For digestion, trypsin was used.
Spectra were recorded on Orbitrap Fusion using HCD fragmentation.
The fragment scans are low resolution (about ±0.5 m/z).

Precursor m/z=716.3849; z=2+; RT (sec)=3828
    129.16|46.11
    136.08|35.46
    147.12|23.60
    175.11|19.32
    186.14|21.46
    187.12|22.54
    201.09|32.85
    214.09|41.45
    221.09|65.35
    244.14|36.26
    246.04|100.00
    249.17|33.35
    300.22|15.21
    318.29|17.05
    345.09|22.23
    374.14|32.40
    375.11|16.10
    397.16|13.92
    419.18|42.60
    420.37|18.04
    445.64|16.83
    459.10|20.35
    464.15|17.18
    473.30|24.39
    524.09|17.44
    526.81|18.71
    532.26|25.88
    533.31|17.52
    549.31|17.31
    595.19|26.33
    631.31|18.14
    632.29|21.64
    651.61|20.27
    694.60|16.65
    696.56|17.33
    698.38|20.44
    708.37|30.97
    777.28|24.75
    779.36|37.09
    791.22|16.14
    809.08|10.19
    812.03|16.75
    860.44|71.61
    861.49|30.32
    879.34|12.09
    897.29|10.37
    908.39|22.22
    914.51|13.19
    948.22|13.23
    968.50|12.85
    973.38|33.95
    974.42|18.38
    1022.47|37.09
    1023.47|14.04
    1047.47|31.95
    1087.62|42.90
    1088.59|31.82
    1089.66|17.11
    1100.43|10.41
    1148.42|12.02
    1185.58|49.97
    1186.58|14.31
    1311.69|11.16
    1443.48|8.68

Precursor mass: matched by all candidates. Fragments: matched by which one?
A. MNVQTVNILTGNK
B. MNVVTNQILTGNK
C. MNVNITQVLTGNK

Answer C: MNVNITQVLTGNK.

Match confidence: 0.99
Ion assignments: 147.12 (y1), 318.29 (y3), 419.18 (y4), 532.26 (y5), 631.31 (y6), 860.44 (y8), 973.38 (y9), 1087.62 (y10), 246.04 (b2), 345.09 (b3), 459.10 (b4), 129.16 (y1-H2O), 244.14 (y2-NH3), 300.22 (y3-H2O), 861.49 (y8 isotope), 974.42 (y9 isotope), 1088.59 (y10 isotope)